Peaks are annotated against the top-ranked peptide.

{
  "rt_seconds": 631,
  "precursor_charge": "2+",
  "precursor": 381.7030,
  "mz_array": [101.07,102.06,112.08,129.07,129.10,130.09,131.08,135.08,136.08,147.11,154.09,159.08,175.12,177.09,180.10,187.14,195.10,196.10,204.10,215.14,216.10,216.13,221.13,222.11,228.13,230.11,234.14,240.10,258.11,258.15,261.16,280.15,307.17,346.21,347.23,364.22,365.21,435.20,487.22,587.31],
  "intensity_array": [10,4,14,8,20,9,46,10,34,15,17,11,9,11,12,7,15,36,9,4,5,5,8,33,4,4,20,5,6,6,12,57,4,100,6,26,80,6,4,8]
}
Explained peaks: 147.11 y1 | 234.14 y2 | 347.23 y3 | 159.08 b2 | 129.10 y1-H2O | 130.09 y1-NH3 | 216.13 y2-H2O | 587.31 y5-NH3 | 131.08 a2 | 101.07 Imm-Q | 102.06 Imm-E
Top hit: SAQELSK (0.95)
PTMs: none | Precursor mass error: -0.6 ppm | Explained intensity: 22% | Bond coverage: 4 of 6 | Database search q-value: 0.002

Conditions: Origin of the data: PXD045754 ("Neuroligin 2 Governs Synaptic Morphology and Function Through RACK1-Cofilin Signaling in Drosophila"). This sample is of Drosophila melanogaster origin. The digestion used trypsin. Fragmentation by HCD; spectra measured on Q Exactive.